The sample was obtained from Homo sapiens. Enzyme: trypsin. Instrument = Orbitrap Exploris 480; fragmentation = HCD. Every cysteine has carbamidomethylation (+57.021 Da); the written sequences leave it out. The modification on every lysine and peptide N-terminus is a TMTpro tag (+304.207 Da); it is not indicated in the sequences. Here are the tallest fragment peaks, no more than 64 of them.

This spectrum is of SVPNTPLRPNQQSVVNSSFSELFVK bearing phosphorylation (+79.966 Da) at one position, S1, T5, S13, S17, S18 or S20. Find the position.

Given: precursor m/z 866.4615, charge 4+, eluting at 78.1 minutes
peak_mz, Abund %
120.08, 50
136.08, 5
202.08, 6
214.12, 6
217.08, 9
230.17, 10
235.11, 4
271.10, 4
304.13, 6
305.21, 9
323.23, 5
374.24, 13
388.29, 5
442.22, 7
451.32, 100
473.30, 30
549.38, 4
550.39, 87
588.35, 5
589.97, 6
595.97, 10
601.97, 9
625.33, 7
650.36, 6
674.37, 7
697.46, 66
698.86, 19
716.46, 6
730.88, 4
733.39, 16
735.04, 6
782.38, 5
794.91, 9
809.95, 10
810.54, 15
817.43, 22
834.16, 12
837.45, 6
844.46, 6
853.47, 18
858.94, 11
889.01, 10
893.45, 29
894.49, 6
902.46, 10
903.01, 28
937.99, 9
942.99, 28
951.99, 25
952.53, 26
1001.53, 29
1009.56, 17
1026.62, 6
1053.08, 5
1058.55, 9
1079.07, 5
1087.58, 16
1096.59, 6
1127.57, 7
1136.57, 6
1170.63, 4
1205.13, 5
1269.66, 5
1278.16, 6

The residue carrying it is S1: S[Phospho]VPNTPLRPNQQSVVNSSFSELFVK. Checked against b4 at 782.38 and y21^3+ at 894.49: S1 fits, no fit for T5. S1 fits b8^2+ at 625.33, b11^2+ at 794.91 and b12^2+ at 858.94; the alternative, S13, fails to. There is a fit between b12^2+ at 858.94, b14^2+ at 951.99 and b15^2+ at 1001.53 and S1, and none between b12^2+ at 858.94, b14^2+ at 951.99 and b15^2+ at 1001.53 and S17.

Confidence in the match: confident
Annotated peaks: 120.08 imm(F) | 202.08 NS internal | 214.12 VN internal | 217.08 SE internal | 235.11 SF internal | 305.21 whole tag | 451.32 y1 | 473.30 b2-98 | 550.39 y2 | 625.33 b8^2+ | 674.37 y9^2+ | 697.46 y3 | 730.88 b10^2+ | 782.38 b4 | 794.91 b11^2+ | 809.95 b12-98^2+ | 810.54 y4 | 853.47 b13-98^2+ | 858.94 b12^2+ | 893.45 b13-18^2+ | 894.49 y21^3+ | 902.46 b13^2+ | 903.01 b14-98^2+ | 942.99 b14-18^2+ | 951.99 b14^2+ | 952.53 b15-98^2+ | 1001.53 b15^2+ | 1009.56 b16-98^2+ | 1026.62 y6 | 1053.08 b17-98^2+ | 1058.55 b16^2+ | 1096.59 b18-98^2+ | 1136.57 b18-18^2+ | 1278.16 b21-98^2+